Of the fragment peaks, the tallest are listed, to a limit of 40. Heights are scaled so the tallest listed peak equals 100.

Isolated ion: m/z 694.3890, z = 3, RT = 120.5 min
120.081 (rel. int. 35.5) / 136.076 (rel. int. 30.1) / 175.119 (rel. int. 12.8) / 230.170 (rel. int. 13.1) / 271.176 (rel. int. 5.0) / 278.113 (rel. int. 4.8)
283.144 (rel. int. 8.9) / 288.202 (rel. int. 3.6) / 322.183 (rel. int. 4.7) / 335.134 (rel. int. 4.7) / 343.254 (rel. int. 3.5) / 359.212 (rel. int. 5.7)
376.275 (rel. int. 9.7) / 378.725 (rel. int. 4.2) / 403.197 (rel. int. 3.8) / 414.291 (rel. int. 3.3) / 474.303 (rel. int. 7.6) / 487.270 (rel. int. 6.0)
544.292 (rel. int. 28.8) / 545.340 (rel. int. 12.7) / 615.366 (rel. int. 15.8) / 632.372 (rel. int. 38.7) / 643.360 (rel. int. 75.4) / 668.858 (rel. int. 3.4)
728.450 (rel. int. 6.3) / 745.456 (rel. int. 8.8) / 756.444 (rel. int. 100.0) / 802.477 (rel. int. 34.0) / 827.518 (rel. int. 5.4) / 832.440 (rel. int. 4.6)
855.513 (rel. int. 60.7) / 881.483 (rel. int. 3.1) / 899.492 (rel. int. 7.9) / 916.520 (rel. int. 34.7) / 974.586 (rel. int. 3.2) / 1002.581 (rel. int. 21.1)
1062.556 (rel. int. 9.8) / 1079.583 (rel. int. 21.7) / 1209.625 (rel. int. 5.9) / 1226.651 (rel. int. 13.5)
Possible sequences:
  [+229.1629]-EQGVLVFYNGLSASVLR [confident]
Calculated monoisotopic mass: 2080.1520 Da; Matched intensity: 93%; Bonds covered: 15 of 16; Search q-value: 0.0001; Stretches of unproven order: S14-V15
Peaks accounted for: immonium F 120.081; immonium Y 136.076; y1 175.119; whole tag 230.170; y2-NH3 271.176; internal-YN 278.113; y2 288.202; internal-YNG 335.134; b1 359.212; y4 474.303; b2 487.270; b3 544.292; y5 545.340; a4 615.366; y6 632.372; b4 643.360; a5 728.450; y7 745.456; b5 756.444; y8 802.477; a6 827.518; b6 855.513; y9-NH3 899.492; y9 916.520; a7 974.586; b7 1002.581; y10-NH3 1062.556; y10 1079.583; y11-NH3 1209.625; y11 1226.651

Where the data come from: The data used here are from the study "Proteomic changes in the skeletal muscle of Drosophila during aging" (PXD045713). Derived from Drosophila melanogaster. The sample: run type: fraction series; strain: w1118; material: thorax (skeletal muscle), male; mixed conditions: age 1 week and 8 weeks; fraction: 6. Enzymatic digestion was performed using trypsin. Acquired on Orbitrap Fusion with HCD.